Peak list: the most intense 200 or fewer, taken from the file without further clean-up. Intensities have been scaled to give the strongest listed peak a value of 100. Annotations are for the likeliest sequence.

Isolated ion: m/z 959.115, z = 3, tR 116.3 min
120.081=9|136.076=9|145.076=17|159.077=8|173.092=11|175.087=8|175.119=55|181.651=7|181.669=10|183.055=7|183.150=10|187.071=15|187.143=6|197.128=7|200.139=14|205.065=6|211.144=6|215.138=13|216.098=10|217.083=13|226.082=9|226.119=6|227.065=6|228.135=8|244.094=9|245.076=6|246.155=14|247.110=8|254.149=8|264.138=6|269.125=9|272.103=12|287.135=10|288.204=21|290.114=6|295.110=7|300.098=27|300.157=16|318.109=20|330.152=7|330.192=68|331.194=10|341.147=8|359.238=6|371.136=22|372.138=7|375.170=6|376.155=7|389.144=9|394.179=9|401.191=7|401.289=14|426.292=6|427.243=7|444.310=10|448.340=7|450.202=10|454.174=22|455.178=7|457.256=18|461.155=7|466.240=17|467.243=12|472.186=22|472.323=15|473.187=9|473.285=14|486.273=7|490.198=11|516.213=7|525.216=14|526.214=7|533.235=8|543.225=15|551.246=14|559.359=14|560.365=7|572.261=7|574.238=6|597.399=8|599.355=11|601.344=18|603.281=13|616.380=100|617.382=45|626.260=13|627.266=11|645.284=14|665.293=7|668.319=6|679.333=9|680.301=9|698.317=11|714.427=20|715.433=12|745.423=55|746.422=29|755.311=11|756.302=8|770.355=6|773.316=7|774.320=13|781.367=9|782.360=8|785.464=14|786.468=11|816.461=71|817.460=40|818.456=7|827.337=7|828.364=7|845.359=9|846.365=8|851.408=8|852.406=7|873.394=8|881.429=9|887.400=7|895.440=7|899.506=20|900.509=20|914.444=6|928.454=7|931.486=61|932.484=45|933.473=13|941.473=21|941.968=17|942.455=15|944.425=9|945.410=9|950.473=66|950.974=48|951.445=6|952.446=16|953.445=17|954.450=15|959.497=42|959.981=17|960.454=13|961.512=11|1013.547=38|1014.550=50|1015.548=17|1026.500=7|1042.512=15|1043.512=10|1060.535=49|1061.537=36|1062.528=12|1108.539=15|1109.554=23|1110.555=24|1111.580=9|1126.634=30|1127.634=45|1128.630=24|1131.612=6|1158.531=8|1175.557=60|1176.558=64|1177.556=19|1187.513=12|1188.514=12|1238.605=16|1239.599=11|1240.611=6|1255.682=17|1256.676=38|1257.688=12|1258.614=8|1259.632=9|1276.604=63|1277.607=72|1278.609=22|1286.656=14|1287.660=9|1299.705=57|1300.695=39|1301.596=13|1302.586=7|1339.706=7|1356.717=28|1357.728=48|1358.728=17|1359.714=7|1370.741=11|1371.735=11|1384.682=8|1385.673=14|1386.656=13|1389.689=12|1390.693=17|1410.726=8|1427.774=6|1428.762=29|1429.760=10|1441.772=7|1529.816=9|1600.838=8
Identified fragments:
mz,ion
175.119,y1+ +R
288.204,y2+ +L
401.289,y3+ +L
472.323,y4+ +A
559.359,y5+ +S
616.380,y6+ +G
745.423,y7+ +E
816.461,y8+ +A
931.486,y9+ +D
466.240,y9++
1060.535,y10+ +E
1175.557,y11+ +D
1276.604,y12+ +T
1389.689,y13+ +L
159.077,b2+ +AS
287.135,b3+ +Q
450.202,b4+ +Y
551.246,b5+ +T
698.317,b6+ +F
845.359,b7+ +M[+15.9949]
944.425,b8+ +V
1187.513,b10+ +EN
599.355,y6-NH3+
1042.512,y10-H2O+
1158.531,y11-NH3+
269.125,b3-H2O+
533.235,b5-H2O+
680.301,b6-H2O+
827.337,b7-H2O+
953.445,parent-NH3+++
216.098,int. GSA
300.157,int. IGE
376.155,int. M[+15.9949]VE
394.179,int. FM[+15.9949]V
461.155,int. TDED
490.198,int. M[+15.9949]VEN
120.081,imm. F
136.076,imm. Y
560.365,y5+ isotope
617.382,y6+ isotope
746.422,y7+ isotope
846.365,b7+ isotope
932.484,y9+ isotope
1043.512,y10-H2O+ isotope
1061.537,y10+ isotope
1176.558,y11+ isotope
1177.556,y11+ 2nd isotope
1188.514,b10+ isotope
1277.607,y12+ isotope
1278.609,y12+ 2nd isotope
1390.693,y13+ isotope
Sequences that fit:
1) ASQYTFM[+15.9949]VENIGELTDEDAEGSALLR (0.99)
Formula: C122H191N31O47S
Calculated mass: 2874.3229 Da
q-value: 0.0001
From protein: ESX-1 secretion-associated protein EspH (espH, O69732)
Location: 119-144
Further peaks fit a co-eluting peptide: NSAGFAAPAAVGSFAPVLDR [z=2] - y7+ 817.460, y9+ 961.512, y13+ 1299.705, y14+ 1370.741

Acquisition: Material from Mycobacterium tuberculosis H37Rv was analysed. Proteins were cut into peptides with trypsin. MS used: Orbitrap Eclipse.